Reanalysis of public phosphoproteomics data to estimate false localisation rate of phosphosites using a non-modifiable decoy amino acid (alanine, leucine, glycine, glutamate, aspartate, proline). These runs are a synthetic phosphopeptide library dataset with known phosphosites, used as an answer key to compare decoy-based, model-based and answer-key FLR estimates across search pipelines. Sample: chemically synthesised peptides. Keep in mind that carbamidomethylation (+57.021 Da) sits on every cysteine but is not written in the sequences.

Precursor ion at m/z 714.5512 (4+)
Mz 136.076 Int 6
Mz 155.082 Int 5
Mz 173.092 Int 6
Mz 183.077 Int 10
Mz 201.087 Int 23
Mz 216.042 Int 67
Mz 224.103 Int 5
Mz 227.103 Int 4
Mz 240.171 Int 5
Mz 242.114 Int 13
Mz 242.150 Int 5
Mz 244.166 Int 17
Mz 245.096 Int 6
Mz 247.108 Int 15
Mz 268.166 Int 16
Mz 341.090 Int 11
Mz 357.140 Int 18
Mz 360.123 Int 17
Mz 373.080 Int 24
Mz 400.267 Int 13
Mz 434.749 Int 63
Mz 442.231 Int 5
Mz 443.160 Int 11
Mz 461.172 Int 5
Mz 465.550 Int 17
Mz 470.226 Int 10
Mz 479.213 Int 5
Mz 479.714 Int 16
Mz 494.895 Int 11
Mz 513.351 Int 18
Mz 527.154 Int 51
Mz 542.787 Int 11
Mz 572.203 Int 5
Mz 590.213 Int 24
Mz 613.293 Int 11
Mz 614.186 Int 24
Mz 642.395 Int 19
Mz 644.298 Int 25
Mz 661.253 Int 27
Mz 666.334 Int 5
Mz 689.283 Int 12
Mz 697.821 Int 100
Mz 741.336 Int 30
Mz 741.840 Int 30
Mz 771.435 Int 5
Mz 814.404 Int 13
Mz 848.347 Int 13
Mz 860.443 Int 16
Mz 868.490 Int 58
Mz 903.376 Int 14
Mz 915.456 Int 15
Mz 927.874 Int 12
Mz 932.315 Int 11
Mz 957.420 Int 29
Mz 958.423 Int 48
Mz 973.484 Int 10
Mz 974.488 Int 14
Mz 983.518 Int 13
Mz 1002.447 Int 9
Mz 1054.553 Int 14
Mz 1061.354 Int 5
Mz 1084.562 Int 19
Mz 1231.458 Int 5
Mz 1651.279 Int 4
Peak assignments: no ion series assigned
Suggested sequence: unidentified
Measured neutral mass: 2854.176 Da